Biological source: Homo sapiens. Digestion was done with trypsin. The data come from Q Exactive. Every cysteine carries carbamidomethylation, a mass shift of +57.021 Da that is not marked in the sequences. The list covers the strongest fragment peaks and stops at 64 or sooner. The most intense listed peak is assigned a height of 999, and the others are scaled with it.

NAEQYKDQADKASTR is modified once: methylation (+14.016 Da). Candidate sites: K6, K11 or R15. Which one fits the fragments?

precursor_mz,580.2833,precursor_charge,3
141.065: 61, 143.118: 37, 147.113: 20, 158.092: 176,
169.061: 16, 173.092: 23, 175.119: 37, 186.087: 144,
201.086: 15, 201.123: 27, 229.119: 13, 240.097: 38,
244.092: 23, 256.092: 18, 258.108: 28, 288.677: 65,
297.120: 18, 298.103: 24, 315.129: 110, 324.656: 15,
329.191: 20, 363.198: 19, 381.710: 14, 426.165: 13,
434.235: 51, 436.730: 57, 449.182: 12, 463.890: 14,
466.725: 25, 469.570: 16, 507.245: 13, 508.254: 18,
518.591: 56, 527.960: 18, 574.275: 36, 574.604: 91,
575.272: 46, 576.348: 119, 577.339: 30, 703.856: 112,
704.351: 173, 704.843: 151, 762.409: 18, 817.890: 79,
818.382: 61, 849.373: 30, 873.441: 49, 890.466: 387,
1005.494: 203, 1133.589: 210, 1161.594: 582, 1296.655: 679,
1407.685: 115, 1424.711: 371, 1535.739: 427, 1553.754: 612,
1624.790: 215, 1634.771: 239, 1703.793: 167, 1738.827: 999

K11 is the modified position, so the peptide reads NAEQYKDQADK[Methyl]ASTR. K11 fits y1 at 175.119, y3 at 363.198 and y4 at 434.235; the alternative, R15, fails to. Agreement with y5 at 576.348, y8 at 890.466 and y9 at 1005.494 is found for K11 but not for K6.

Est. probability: 0.90
Fragment ions: a2 at 158.092; b2-NH3 at 169.061; internal AE-CO at 173.092; y1 at 175.119; b2 at 186.087; internal AE at 201.086; internal EQ-H2O at 240.097; internal DQ at 244.092; internal EQ at 258.108; y5(2+) at 288.677; b3-H2O at 297.120; b3-NH3 at 298.103; b3 at 315.129; y3 at 363.198; y7(2+) at 381.710; b4-NH3 at 426.165; y4 at 434.235; y8-H2O(2+) at 436.730; y13(3+) at 518.591; parent-H2O(3+) at 574.275; parent-NH3(3+) at 574.604; y5 at 576.348; y12-H2O(2+) at 703.856; y12-NH3(2+) at 704.351; y7 at 762.409; b7 at 849.373; y8-NH3 at 873.441; y8 at 890.466; y9 at 1005.494; y10 at 1133.589; y11 at 1296.655; y12-NH3 at 1407.685; y12 at 1424.711; y13-H2O at 1535.739; y13 at 1553.754; y14 at 1624.790; parent at 1738.827